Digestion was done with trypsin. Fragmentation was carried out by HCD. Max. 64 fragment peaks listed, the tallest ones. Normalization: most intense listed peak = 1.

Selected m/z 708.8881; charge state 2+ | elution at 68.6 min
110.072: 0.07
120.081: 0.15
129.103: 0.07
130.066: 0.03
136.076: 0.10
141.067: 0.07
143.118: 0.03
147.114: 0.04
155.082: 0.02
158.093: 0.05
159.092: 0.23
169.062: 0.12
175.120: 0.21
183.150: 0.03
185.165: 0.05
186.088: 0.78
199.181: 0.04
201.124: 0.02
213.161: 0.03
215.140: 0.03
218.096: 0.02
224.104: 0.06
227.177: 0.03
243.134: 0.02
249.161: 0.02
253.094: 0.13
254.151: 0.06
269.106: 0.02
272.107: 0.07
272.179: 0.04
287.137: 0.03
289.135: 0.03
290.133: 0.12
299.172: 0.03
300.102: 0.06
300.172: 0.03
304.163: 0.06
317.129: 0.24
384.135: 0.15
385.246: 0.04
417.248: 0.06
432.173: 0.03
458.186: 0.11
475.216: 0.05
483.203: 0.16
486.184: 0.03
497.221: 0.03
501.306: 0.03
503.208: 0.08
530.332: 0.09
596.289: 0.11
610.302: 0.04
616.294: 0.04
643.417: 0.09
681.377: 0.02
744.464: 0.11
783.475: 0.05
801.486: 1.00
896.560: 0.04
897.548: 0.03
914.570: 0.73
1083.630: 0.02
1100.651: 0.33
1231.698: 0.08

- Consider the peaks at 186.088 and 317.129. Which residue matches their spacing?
  The difference is 131.041, which corresponds to methionine (M), residue mass 131.040.

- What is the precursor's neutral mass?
  First m/z − 1.00728, then × 2: 1415.762 Da.

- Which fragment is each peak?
  158.093 (a(2)), 159.092 (immonium W), 169.062 (b(2)-NH3), 175.120 (y(1)), 186.088 (b(2)), 199.181 (internal-LL-CO), 215.140 (internal-TL), 227.177 (internal-LL), 243.134 (internal-IE), 272.179 (internal-WL-CO), 287.137 (y(2)-NH3), 289.135 (a(3)), 300.102 (b(3)-NH3), 300.172 (internal-WL), 304.163 (y(2)), 317.129 (b(3)), 385.246 (internal-LGTL), 417.248 (y(3)), 432.173 (internal-NMW), 475.216 (a(4)), 486.184 (b(4)-NH3), 503.208 (b(4)), 530.332 (y(4)), 616.294 (b(5)), 643.417 (y(5)), 744.464 (y(6)), 783.475 (y(7)-H2O), 801.486 (y(7)), 896.560 (y(8)-H2O), 897.548 (y(8)-NH3), 914.570 (y(8)), 1083.630 (y(9)-NH3), 1100.651 (y(9)), 1231.698 (y(10))

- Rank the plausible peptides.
  * ANMWLGTLLIER [0.99]